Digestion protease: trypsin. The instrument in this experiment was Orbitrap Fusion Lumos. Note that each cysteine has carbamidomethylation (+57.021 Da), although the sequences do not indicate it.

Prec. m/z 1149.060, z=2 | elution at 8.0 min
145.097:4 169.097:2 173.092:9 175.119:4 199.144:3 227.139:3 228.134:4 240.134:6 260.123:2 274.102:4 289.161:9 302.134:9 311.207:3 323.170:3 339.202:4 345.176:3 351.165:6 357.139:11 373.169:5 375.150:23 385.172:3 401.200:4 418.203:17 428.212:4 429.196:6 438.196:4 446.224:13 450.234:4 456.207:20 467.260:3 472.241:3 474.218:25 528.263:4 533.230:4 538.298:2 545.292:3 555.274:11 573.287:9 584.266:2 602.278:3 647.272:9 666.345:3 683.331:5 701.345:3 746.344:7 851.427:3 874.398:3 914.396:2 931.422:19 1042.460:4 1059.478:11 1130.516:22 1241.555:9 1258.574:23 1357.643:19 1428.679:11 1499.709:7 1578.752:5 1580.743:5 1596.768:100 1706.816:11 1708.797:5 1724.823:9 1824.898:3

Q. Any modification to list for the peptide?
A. No modification to report.

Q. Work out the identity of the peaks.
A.
- y1 +R, 175.12
- y2 +N, 289.16
- y3 +E, 418.20
- y4 +D, 533.23
- y5 +N, 647.27
- y6 +V, 746.34
- y7 +Q, 874.40
- y8 +G, 931.42
- y9 +Q, 1059.48
- y10 +A, 1130.52
- y11 +Q, 1258.57
- y12 +V, 1357.64
- y13 +A, 1428.68
- y14 +A, 1499.71
- y15 +P, 1596.77
- y16 +Q, 1724.82
- b2 +TA, 173.09
- b3 +S, 260.12
- b4 +D, 375.15
- b5 +V, 474.22
- b6 +V, 573.29
- b7 +Q, 701.35
- y8-NH3, 914.40
- y9-NH3, 1042.46
- y11-NH3, 1241.56
- y15-H2O, 1578.75
- y16-H2O, 1706.82
- b4-H2O, 357.14
- b5-H2O, 456.21
- b6-H2O, 555.27
- b7-H2O, 683.33
- b9-H2O, 851.43
- a2, 145.10
- a5, 446.22
- a6, 545.29
- int(PA), 169.10
- int(VV), 199.14
- int(VQ), 228.13
- int(PAA), 240.13
- int(ASD), 274.10
- int(SDV), 302.13
- int(PAAV), 339.20
- int(ASDV), 373.17
- int(SDVV), 401.20
- int(PAAVQ), 467.26
- int(PAAVQA), 538.30

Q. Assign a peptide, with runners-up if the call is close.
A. TASDVVQPAAVQAQGQVNDENR, 99%